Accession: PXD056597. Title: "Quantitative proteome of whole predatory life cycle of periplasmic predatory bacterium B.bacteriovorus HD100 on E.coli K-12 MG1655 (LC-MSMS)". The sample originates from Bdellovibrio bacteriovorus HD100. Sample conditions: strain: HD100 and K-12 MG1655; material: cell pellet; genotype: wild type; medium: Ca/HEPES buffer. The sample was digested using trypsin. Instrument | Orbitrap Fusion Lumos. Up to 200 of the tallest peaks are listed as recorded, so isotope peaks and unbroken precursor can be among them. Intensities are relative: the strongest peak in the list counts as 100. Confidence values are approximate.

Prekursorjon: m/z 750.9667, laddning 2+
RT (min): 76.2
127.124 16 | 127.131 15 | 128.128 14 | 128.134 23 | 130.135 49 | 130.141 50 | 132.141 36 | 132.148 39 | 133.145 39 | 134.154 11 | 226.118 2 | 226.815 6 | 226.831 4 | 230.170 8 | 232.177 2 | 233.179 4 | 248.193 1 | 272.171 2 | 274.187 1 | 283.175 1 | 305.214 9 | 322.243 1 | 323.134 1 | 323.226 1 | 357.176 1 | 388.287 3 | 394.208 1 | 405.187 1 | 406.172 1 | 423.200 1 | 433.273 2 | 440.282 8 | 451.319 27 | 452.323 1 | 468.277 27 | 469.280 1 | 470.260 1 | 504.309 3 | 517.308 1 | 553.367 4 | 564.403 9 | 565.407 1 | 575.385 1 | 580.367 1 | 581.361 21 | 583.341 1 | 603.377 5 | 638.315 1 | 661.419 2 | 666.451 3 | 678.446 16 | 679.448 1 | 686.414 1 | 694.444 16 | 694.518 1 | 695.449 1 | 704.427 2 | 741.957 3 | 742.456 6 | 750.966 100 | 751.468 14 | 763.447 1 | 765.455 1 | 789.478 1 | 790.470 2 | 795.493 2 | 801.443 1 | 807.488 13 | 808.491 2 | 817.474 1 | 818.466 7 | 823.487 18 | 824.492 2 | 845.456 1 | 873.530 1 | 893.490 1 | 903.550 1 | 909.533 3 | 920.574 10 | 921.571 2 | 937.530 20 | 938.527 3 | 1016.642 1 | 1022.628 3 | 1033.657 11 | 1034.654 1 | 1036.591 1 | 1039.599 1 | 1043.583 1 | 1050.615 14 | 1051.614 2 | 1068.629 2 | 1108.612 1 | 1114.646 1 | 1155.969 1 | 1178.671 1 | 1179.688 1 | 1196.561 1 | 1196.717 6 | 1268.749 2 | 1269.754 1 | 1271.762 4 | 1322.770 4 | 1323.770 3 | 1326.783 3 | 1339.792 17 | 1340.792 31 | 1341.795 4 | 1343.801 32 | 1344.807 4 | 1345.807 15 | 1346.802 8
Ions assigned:
750.966,precursor++
130.141,reporter ion
130.135,reporter ion
132.148,reporter ion
133.145,reporter ion
132.141,reporter ion
468.277,b_1
451.319,y_1
128.134,reporter ion
581.361,b_2
937.530,b_5
823.487,b_4
694.444,b_3
127.124,reporter ion
678.446,y_3
127.131,reporter ion
751.468,precursor++ 13C
128.128,reporter ion
1050.615,b_6
807.488,y_4
134.154,reporter ion
1033.657,y_6
920.574,y_5
564.403,y_2
305.214,whole tag
440.282,a_1
742.456,precursor-NH3++
553.367,a_2
938.527,b_5 13C
666.451,a_3
909.533,a_5
741.957,precursor-H2O++
795.493,a_4
824.492,b_4 13C
921.571,y_5 13C
1051.614,b_6 13C
661.419,y_3-NH3
808.491,y_4 13C
789.478,y_4-H2O
469.280,b_1 13C
452.323,y_1 13C
565.407,y_2 13C
695.449,b_3 13C
470.260,int. LLEN
679.448,y_3 13C
903.550,y_5-NH3
1034.654,y_6 13C
357.176,int. LEN
Possible sequences: {"[TMTpro]-YLLENIK[TMTpro]": "99%"}
Modified residues: a TMTpro tag on the N-terminus and a TMTpro tag on K7 | Calculated monoisotopic mass: 1499.9209 Da | Intensity explained: 75% | Order not shown by the fragments: none